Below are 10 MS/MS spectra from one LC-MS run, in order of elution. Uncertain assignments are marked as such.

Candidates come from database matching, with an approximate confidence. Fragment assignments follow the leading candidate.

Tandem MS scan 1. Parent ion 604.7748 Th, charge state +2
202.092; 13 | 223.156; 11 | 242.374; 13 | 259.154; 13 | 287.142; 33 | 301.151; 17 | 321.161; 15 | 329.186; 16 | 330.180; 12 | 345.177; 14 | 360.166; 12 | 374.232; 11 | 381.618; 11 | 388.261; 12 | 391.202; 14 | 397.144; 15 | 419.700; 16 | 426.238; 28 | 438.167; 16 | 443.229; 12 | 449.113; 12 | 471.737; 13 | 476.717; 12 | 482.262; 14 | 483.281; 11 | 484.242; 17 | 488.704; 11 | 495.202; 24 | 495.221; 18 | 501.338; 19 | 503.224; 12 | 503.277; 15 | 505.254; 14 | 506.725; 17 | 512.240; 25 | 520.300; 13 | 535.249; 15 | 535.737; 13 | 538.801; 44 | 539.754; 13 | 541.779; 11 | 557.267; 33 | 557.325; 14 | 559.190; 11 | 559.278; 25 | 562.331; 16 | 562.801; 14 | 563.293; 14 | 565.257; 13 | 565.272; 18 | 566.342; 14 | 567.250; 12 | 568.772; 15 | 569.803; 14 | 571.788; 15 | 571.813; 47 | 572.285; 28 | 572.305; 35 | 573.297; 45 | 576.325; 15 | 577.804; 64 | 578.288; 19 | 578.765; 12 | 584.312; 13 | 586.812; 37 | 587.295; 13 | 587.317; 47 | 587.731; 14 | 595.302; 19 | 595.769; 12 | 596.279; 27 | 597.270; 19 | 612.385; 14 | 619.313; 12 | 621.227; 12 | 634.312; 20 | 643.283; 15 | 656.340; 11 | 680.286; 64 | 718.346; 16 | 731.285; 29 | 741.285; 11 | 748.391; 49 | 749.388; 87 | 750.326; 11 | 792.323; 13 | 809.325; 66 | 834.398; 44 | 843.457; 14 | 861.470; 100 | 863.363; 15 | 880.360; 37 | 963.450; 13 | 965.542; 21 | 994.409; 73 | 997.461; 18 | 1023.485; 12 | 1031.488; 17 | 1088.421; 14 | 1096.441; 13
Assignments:
321.161	y2
495.202	y3
680.286	y5
809.325	y6
880.360	y7
994.409	y8
329.186	b3
488.704	y8-H2O++
512.240	b5-NH3
595.769	p-H2O++
Rank 1: LTNAENAC(pam)C(pam)K (99%)
Residues the ladder does not order: L1-T2, N6-A7, C9-K10

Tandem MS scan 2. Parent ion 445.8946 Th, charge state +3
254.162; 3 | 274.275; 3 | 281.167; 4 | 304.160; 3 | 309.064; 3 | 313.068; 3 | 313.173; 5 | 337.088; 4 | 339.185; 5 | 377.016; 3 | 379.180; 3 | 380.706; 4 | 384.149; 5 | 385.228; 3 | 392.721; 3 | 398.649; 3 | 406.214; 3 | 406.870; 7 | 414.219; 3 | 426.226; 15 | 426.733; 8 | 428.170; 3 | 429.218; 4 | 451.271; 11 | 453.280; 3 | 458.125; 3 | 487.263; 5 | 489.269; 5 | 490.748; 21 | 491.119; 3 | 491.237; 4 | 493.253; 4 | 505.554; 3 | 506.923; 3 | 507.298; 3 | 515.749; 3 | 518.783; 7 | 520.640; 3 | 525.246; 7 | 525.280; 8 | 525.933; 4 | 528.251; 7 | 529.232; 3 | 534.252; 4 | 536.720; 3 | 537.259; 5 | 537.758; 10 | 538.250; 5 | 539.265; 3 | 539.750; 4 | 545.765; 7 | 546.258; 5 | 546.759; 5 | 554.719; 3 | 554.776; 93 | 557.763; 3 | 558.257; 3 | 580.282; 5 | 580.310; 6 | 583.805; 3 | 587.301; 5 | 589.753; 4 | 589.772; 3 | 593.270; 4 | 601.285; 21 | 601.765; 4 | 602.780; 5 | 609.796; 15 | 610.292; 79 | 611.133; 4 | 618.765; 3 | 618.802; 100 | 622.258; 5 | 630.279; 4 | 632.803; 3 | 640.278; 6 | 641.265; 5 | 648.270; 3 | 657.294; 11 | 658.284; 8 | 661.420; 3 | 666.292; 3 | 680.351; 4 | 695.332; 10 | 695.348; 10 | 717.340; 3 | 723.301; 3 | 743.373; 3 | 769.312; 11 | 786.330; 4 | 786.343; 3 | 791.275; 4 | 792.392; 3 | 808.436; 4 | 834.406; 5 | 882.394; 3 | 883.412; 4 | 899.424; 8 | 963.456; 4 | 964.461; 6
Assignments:
451.271	y3
580.310	y4
695.332	y5
426.226	y6++
490.748	y7++
554.776	y8++
618.802	y9++
834.406	y6-NH3
963.456	y7-NH3
545.765	y8-H2O++
546.258	y8-NH3++
609.796	y9-H2O++
610.292	y9-NH3++
491.237	b8-NH3++
546.759	y8-NH3++ M+1
Rank 1: VQQERDELYR (99%)
Residues the ladder does not order: L8-R10

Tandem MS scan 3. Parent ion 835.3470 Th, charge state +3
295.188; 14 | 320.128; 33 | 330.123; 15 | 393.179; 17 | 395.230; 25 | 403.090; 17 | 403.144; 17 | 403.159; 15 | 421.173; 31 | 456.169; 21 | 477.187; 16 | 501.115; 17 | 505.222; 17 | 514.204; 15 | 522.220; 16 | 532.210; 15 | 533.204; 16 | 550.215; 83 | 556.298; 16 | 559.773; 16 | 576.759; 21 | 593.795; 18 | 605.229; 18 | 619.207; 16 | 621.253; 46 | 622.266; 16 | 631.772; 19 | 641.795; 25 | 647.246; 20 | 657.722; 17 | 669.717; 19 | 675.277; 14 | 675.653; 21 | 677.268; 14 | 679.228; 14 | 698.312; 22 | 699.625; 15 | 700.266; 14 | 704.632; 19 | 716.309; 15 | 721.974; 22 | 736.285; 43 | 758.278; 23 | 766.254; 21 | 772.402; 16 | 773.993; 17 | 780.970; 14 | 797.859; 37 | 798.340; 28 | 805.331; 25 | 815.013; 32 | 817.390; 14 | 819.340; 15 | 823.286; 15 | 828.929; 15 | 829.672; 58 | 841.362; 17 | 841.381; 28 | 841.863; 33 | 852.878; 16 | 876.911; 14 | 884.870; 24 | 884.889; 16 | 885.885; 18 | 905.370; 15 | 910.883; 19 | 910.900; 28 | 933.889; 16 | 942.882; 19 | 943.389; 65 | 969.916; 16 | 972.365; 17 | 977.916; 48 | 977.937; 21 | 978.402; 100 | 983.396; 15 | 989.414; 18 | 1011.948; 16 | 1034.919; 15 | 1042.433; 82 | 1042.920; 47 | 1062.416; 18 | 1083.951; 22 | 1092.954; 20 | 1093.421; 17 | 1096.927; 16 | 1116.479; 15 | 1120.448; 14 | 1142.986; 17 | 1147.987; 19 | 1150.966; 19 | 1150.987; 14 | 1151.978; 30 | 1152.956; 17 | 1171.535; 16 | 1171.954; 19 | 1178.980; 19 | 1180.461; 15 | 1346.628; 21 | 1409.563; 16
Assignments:
395.230	y3
505.222	y8++
841.362	y15++
884.870	y16++
977.916	y18++
1042.433	y19++
1092.954	y20++
1178.980	y22++
320.128	b3
421.173	b4
550.215	b5
621.253	b6
736.285	b7
631.772	y11-H2O++
852.878	y16-CH4SO++
933.889	y17-NH3++
1083.951	y20-H2O++
403.159	b4-H2O
532.210	b5-H2O
1096.927	b21-H2O++
393.179	a4
522.220	a5
829.672	p-NH3+++
403.144	int(GDTE)
841.863	y15++ M+1
Rank 1: FGDTEADSSNAEEAAM(ox)QDHSTFK (90%)
Residues the ladder does not order: G2-D3, S9-A15, M16-S20, T21-K23

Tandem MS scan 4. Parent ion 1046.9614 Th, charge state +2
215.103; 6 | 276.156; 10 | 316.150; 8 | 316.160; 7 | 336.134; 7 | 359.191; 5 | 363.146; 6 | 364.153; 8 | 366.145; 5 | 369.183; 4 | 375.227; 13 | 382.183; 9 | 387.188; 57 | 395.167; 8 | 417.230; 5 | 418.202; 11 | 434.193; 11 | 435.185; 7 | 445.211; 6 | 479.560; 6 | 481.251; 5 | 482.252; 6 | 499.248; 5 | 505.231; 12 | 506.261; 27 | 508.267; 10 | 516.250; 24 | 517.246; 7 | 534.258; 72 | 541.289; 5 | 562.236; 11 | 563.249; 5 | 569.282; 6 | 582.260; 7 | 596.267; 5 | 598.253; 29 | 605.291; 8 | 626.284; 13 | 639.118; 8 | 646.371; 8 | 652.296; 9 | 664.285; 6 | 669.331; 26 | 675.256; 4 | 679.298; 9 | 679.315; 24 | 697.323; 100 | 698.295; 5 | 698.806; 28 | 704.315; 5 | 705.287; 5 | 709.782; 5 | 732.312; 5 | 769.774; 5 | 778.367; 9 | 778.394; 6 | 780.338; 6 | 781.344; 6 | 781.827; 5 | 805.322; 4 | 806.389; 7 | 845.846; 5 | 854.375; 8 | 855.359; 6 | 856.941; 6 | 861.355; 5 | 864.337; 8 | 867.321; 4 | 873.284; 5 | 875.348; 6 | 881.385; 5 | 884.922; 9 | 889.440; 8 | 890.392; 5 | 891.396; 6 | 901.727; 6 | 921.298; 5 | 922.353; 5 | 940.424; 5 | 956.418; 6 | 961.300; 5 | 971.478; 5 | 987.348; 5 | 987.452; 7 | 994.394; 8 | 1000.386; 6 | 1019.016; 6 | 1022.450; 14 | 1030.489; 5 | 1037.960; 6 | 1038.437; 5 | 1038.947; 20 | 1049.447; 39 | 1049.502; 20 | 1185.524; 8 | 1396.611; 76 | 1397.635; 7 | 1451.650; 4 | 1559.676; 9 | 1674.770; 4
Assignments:
276.156	y2
375.227	y3
1022.450	y8
1185.524	y9
1396.611	y11
698.806	y11++
1559.676	y12
780.338	y12++
316.150	b3
387.188	b4
534.258	b5
697.323	b6
369.183	b4-H2O
516.250	b5-H2O
679.315	b6-H2O
891.396	b8-NH3
359.191	a4
506.261	a5
669.331	a6
1037.960	p-H2O++
215.103	int(DV)
Rank 1: TDVAFYPNYEDC(pam)QTVEK (99%)
Residues the ladder does not order: T1-V3, P7-N8, E10-T14, E16-K17

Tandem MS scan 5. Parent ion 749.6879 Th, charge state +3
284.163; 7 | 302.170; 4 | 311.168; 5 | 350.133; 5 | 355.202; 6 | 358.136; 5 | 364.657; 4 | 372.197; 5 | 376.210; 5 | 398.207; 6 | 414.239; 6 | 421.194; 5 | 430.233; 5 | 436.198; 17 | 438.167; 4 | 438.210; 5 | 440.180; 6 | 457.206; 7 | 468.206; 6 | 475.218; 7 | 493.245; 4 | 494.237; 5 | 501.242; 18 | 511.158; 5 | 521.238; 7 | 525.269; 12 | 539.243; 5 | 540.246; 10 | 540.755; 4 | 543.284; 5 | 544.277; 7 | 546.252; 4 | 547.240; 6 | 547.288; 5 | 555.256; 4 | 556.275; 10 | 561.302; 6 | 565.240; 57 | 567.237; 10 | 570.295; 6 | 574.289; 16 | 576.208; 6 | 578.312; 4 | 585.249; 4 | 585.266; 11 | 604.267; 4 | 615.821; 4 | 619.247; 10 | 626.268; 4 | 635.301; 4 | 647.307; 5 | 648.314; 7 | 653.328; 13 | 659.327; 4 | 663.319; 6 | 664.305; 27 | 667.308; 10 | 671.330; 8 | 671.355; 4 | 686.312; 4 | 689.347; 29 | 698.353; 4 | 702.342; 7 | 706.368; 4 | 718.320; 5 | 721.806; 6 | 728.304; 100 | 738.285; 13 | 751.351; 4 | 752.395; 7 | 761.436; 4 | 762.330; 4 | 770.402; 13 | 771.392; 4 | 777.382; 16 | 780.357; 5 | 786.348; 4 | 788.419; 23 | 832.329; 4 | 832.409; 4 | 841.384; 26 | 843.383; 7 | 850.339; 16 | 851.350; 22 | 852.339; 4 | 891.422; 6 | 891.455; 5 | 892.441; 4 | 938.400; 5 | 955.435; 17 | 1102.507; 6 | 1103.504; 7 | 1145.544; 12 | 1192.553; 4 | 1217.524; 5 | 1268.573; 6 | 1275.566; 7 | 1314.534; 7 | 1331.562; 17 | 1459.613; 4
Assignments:
436.198	y3
565.240	y4
728.304	y5
364.657	y5++
841.384	y6
421.194	y6++
955.435	y7
1102.507	y8
1217.524	y9
1331.562	y11
1459.613	y12
302.170	b3
689.347	b7
788.419	b8
1145.544	b12
372.197	y3-CH4SO
501.242	y4-CH4SO
664.305	y5-CH4SO
938.400	y7-NH3
1314.534	y11-NH3
721.806	y12-NH3++
284.163	b3-H2O
355.202	b4-H2O
543.284	b6-H2O
671.330	b7-H2O
770.402	b8-H2O
771.392	b8-NH3
1275.566	b13-NH3
358.136	int(QGGD)
1103.504	y8 M+1
Rank 1: TISASTQVQGGDFNLYENM(ox)R (99%)
Residues the ladder does not order: T1-S3, A4-Q7, N18-R20

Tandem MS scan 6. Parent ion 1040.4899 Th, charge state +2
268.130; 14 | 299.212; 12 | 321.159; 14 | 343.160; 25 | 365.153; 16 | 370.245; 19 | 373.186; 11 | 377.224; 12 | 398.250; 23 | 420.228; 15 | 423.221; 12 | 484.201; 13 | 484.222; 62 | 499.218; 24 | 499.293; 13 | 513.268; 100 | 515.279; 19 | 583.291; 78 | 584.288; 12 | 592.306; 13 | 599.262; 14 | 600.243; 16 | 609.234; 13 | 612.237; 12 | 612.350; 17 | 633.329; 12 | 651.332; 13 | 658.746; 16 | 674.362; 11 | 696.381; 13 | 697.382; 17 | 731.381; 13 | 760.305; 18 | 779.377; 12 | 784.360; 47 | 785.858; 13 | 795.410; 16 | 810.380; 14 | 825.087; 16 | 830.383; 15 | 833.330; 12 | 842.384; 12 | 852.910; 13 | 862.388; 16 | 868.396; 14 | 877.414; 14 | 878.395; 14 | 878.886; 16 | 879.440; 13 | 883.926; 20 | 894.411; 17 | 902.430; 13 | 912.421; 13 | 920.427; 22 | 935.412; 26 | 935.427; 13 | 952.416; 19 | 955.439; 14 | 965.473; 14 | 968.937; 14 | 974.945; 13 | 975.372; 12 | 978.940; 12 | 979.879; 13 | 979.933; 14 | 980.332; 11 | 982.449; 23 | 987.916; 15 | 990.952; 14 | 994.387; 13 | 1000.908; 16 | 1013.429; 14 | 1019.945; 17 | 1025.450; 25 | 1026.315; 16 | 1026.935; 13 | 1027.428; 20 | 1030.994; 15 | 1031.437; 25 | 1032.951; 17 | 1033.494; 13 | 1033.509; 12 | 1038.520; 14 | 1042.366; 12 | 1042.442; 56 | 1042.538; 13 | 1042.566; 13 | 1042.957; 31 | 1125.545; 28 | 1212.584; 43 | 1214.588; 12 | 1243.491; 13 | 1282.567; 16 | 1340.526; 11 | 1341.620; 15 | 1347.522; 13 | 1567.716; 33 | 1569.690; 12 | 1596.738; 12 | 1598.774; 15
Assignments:
321.159	y2
484.222	y3
583.291	y4
696.381	y5
1038.520	y8
1125.545	y9
1212.584	y10
1341.620	y11
1567.716	y13
784.360	y13++
513.268	b6
868.396	b9
955.439	b10
592.306	b7-H2O
343.160	int(GVAD)
Rank 1: AVGVADPEESSPNMIVYC(pam)K (99%)
Residues the ladder does not order: A1-D6, P7-E8, P12-M14, C18-K19

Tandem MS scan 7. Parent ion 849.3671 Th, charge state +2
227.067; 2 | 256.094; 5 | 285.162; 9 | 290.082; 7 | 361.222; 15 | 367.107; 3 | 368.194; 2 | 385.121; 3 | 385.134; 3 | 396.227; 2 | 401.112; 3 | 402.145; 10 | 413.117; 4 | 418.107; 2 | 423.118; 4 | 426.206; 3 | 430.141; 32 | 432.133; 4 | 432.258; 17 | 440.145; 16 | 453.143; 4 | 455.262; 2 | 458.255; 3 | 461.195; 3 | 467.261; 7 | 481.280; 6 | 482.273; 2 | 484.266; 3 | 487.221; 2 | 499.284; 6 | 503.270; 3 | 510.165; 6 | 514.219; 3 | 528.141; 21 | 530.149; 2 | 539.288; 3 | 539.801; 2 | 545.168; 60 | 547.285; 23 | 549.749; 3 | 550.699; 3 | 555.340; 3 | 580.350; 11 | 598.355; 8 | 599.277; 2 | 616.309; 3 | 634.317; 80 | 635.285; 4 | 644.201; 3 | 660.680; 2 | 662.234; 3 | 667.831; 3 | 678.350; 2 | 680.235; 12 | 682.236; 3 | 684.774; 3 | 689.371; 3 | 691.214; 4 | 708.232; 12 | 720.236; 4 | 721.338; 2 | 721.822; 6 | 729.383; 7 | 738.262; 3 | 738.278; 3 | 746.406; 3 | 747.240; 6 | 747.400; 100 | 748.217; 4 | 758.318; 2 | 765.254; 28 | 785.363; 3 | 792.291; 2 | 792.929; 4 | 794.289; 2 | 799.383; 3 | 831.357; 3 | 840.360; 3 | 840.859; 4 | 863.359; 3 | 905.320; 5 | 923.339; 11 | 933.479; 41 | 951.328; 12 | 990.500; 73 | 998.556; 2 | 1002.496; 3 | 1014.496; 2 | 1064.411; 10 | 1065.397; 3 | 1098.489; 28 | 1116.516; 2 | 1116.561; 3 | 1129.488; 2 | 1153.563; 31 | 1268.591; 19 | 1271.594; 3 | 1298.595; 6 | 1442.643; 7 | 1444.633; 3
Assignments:
547.285	y4
634.317	y5
747.400	y6
951.328	b7
1064.411	b8
616.309	y5-H2O
729.383	y6-H2O
432.133	b3-H2O
923.339	a7
840.360	p-H2O++
840.859	p-NH3++
Rank 1: M(ox)QC(pam)EC(pam)TPLSKDER (55%)

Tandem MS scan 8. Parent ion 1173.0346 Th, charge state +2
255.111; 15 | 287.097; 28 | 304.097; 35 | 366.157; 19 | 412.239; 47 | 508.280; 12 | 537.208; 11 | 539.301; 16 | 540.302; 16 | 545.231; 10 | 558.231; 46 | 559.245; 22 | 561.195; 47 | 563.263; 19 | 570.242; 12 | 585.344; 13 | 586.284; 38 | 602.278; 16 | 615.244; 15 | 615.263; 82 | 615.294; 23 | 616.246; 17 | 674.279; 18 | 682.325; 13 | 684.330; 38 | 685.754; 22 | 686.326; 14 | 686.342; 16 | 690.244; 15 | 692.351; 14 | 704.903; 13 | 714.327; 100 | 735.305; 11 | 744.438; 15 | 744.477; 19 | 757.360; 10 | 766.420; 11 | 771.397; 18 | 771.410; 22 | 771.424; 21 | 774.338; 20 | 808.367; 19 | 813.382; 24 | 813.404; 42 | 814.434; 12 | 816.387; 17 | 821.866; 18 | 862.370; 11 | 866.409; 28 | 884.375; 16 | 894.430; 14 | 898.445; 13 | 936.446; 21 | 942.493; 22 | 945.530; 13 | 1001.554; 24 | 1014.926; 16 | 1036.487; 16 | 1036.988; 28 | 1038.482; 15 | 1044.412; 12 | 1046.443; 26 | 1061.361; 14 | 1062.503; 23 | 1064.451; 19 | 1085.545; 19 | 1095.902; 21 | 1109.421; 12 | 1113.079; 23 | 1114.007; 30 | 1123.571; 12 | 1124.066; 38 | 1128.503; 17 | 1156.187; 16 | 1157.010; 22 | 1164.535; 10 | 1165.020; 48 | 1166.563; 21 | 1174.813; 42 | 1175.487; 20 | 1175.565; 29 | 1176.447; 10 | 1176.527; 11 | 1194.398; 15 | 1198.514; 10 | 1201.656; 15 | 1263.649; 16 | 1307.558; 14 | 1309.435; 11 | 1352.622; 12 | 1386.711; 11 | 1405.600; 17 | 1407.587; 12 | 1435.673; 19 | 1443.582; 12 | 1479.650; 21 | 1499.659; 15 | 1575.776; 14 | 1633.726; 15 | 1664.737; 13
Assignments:
508.280	y4
682.325	y5
1176.527	y9
816.387	y13++
894.430	y15++
558.231	b4
615.263	b5
714.327	b6
813.404	b7
1164.535	p-NH3++
Rank 1: (pyro)-QYPWGVVQVENENHC(pam)DFVK (90%)
Residues the ladder does not order: Q1-W4, Q8-E10, N11-H14, D16-K19

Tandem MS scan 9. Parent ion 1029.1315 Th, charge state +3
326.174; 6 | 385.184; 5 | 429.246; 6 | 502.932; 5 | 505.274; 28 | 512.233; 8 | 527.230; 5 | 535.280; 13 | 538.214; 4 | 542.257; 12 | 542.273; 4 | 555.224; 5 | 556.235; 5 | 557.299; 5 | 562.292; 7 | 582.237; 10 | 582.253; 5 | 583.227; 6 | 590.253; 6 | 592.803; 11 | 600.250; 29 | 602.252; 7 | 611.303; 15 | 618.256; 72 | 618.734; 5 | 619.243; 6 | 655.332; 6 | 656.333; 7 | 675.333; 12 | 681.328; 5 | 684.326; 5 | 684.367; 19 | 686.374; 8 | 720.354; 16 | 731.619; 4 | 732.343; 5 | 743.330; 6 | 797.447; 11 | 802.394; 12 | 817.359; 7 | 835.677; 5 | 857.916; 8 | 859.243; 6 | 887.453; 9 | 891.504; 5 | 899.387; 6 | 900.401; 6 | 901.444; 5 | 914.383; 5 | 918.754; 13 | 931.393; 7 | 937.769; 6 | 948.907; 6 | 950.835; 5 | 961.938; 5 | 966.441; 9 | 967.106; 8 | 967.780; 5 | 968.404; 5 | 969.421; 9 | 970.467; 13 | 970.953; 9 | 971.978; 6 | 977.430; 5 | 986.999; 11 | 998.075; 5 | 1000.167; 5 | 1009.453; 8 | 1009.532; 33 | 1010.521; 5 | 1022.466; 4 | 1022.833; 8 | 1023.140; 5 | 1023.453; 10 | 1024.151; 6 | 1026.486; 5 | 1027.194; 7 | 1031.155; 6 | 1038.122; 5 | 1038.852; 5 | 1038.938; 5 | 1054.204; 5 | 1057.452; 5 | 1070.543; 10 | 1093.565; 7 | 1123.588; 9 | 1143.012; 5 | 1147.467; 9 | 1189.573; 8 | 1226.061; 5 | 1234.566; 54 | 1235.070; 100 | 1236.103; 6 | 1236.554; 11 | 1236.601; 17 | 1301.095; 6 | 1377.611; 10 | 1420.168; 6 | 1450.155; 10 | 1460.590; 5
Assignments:
684.367	y6
797.447	y7
1009.532	y9
505.274	y9++
1123.588	y10
562.292	y10++
655.332	y11++
857.916	y14++
970.467	y16++
1234.566	y20++
966.441	y25+++
618.256	b7
961.938	y16-NH3++
1226.061	y20-NH3++
600.250	b7-H2O
1023.140	p-H2O+++
1023.453	p-NH3+++
326.174	int(PDL)
1235.070	y20++ M+1
Rank 1: STSGPGMPMNWPQFEEWNPDLPHTTTK (90%)
Residues the ladder does not order: S1-T2, S3-M7, P8-W11, P12-Q13, F14-E16, P19-D20, P22-K27

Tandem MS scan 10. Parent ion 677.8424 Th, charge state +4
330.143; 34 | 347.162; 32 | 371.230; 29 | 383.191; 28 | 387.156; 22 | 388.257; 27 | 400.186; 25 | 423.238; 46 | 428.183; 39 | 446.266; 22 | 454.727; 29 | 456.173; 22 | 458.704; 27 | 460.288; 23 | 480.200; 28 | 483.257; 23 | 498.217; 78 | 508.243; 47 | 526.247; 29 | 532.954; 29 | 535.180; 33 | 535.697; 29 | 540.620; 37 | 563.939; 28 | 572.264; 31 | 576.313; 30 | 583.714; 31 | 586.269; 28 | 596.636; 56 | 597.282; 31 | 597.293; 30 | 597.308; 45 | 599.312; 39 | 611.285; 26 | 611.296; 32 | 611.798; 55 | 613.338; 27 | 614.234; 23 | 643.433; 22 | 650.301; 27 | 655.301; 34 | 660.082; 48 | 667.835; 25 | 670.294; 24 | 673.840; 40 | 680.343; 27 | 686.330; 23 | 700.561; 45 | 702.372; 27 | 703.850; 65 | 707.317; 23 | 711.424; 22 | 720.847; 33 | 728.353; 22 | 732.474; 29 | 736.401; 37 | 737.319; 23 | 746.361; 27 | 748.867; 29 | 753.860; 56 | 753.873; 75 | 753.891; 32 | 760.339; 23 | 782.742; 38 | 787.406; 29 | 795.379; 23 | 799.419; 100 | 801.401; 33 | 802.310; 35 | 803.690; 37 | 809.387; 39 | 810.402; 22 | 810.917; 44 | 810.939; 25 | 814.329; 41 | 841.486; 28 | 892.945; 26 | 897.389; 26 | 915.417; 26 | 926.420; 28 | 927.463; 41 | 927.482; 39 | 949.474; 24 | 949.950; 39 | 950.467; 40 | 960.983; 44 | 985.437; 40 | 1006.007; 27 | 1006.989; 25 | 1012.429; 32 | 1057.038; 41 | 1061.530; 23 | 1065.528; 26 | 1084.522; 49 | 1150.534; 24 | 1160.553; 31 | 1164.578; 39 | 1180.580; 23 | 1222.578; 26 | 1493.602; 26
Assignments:
985.437	y8
1084.522	y9
611.285	y10++
667.835	y11++
753.873	y13++
810.402	y14++
540.620	y14+++
949.474	y16++
1006.007	y17++
660.082	y23++++
383.191	b4
498.217	b5
597.293	b6
897.389	y7-NH3
801.401	y14-H2O++
480.200	b5-H2O
Rank 1: APVDDVTLDYLTALHVAAHC(pam)GHYR (90%)
Residues the ladder does not order: P2-D4, D9-Y10, T12-A13, A17-R24

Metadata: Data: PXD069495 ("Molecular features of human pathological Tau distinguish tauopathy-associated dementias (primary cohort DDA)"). The sample comes from Homo sapiens. enzyme=trypsin. Spectra were acquired on timsTOF Pro.